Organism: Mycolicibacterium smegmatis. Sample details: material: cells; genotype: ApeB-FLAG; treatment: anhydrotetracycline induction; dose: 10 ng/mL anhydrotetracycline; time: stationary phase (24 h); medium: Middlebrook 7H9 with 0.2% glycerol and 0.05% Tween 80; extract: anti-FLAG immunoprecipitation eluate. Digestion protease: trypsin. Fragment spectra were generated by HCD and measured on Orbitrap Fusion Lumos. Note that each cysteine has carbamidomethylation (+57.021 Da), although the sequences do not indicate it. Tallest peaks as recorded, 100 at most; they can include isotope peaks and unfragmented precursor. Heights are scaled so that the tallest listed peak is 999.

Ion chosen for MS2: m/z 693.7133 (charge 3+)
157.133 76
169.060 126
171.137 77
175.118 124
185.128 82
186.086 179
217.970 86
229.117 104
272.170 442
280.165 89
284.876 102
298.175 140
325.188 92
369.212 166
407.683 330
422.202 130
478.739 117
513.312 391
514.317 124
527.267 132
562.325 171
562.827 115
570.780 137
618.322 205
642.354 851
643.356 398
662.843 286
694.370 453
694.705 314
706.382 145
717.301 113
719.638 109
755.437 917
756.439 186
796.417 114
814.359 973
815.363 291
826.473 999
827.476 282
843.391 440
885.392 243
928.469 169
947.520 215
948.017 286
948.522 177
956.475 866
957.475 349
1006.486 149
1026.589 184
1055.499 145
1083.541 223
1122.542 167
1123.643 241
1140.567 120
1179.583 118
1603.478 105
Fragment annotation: 175.118 (y1 +R), 272.170 (y2 +P), 513.312 (y4 +QI), 642.354 (y5 +E), 755.437 (y6 +I), 826.473 (y7 +A), 1026.589 (y9 +SL), 1123.643 (y10 +P), 562.325 (y10^2+), 947.520 (y17^2+), 186.086 (b2 +GQ), 843.391 (b8), 422.202 (b8^2+), 956.475 (b9 +L), 478.739 (b9^2+), 527.267 (b10^2+ +P), 1140.567 (b11 +S), 570.780 (b11^2+), 662.843 (b13^2+ +LA), 169.060 (b2-NH3), 1122.542 (b11-H2O), 618.322 (b12-H2O^2+), 157.133 (internal LA-CO), 185.128 (internal LA), 280.165 (internal LPS-H2O), 298.175 (internal LPS), 369.212 (internal PSLA), 514.317 (y4 isotope), 562.827 (y10^2+ isotope), 643.356 (y5 isotope), 756.439 (y6 isotope), 827.476 (y7 isotope), 948.017 (y17^2+ isotope), 948.522 (y17^2+ 2nd isotope), 957.475 (b9 isotope)
Best candidate: GQEATRAELPSLAIEQIPR (0.99)
Mods: none
Elemental formula: C89H151N27O30
Precursor mass error: +2.9 ppm
Species: Mycolicibacterium smegmatis
Measured neutral mass: 2078.118 Da